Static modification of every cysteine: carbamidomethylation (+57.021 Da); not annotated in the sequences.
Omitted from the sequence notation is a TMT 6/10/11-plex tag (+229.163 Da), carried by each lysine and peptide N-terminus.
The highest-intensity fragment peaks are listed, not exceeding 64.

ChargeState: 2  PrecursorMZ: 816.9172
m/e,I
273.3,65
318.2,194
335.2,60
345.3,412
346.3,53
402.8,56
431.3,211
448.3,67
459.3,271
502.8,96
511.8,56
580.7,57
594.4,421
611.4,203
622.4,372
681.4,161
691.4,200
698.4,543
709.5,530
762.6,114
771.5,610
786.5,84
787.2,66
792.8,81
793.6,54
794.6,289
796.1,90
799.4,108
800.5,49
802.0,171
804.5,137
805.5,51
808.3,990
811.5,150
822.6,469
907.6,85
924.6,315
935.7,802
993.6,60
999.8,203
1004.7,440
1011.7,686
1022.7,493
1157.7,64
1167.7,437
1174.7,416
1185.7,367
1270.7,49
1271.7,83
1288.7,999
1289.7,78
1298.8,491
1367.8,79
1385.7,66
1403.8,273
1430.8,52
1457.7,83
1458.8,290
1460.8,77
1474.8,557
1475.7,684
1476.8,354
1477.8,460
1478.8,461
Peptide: DNYSLLSYICR - very strong
Formula: C69[13C]4H114N17[15N]O22S
Calculated mass: 1631.8180 Da
Precursor error: +1.1 ppm
Bonds covered: 10 of 10
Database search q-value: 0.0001
Species: Homo sapiens
Observed mass: 1631.820 Da
Order not shown by the fragments: none
Labelled peaks: 318.2 -> y2-17; 335.2 -> y2; 345.3 -> b1; 431.3 -> a2 or y3-17; 448.3 -> y3; 459.3 -> b2; 594.4 -> a3; 611.4 -> y4; 622.4 -> b3; 681.4 -> a4 or y5-17; 691.4 -> b4-18; 698.4 -> y5; 709.5 -> b4; 794.6 -> y6-17 or a5; 804.5 -> b5-18; 808.3 -> p-18^2+; 811.5 -> y6; 822.6 -> b5; 907.6 -> y7-17 or a6; 924.6 -> y7; 935.7 -> b6; 993.6 -> y8-18; 1004.7 -> b7-18; 1011.7 -> y8; 1022.7 -> b7; 1167.7 -> b8-18; 1174.7 -> y9; 1185.7 -> b8; 1270.7 -> y10-18; 1271.7 -> y10-17; 1288.7 -> y10; 1289.7 -> y10 iso1; 1298.8 -> b9; 1430.8 -> a10; 1458.8 -> b10

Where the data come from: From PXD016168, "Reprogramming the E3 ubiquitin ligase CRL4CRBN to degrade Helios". The biological source of the sample is Homo sapiens. Sample conditions: run type: fraction series; strain: Jurkat; material: cells; health: T-cell acute lymphoblastic leukemia cell line; time: 4 hours; tmt channels: vehicle (DMSO) x3, ALV1 1 µM, ALV2 1 µM; fraction: 14. Digested with trypsin. Instrument: Orbitrap Fusion Lumos; fragmentation: CID. Fragment m/z values are accurate only to about 0.5.